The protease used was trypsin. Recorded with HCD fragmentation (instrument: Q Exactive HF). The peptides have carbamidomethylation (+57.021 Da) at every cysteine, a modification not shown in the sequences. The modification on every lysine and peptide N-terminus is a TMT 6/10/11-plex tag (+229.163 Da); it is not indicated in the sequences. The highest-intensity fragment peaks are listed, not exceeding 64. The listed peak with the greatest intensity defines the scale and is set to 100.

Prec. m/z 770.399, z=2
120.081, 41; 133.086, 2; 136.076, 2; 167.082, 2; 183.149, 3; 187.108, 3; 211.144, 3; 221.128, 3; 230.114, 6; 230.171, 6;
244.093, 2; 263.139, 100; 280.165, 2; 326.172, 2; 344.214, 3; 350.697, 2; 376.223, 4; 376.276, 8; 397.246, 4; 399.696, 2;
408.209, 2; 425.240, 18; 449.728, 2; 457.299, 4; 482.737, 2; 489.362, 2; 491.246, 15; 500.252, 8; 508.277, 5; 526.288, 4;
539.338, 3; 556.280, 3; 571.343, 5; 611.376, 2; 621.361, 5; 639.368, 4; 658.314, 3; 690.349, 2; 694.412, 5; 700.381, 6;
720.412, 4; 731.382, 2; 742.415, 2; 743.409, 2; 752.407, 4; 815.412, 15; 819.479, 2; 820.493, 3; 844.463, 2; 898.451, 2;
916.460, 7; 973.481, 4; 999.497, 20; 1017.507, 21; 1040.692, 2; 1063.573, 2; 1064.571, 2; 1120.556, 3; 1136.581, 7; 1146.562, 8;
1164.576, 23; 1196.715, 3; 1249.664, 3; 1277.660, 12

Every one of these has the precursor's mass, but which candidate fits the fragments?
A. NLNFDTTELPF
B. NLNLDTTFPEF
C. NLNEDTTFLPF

NLNEDTTFLPF (C).

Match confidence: 0.99
Fragment matches:
m/z 263.139: y_2+
m/z 120.081: imm. F
m/z 1164.576: b_8+
m/z 1017.507: b_7+
m/z 999.497: b_7-H2O+
m/z 815.412: b_5+
m/z 1277.660: b_9+
m/z 1146.562: b_8-H2O+
m/z 916.460: b_6+
m/z 1136.581: a_8+
m/z 230.171: tag ion
m/z 700.381: b_4+
m/z 571.343: b_3+
m/z 457.299: b_2+
m/z 376.223: y_3+
m/z 344.214: b_1+
m/z 1249.664: a_9+
m/z 183.149: int. LP-CO
m/z 211.144: int. LP
m/z 898.451: b_6-H2O+
m/z 244.093: int. NE